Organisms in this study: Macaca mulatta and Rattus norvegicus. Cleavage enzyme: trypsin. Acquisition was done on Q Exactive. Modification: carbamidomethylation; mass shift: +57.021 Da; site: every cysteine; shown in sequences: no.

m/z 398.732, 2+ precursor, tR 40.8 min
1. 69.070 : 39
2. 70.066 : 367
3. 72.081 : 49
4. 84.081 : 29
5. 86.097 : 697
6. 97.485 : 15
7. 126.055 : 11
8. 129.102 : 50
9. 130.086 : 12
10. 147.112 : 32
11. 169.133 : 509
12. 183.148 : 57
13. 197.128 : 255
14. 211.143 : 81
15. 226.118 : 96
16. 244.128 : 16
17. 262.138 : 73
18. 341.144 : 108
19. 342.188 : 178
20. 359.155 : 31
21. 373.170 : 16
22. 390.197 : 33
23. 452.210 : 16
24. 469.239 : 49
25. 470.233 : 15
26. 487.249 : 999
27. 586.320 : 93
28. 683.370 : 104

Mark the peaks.
P immonium	70.066
V immonium	72.081
K-NH3 immonium	84.081
L/I immonium	86.097
y1-H2O	129.102
y1-NH3	130.086
y1	147.112
int(PV-CO)	169.133
a2	183.148
int(PV)	197.128
b2	211.143
int(PQ)	226.118
y4++	244.128
y2	262.138
int(PQD)	341.144
y6++	342.188
y3-NH3	373.170
y3	390.197
y4-H2O	469.239
y4	487.249
y5	586.320
y6	683.370

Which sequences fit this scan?
IPVPQDK
Conf.: secure

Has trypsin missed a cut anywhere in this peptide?
No missed sites.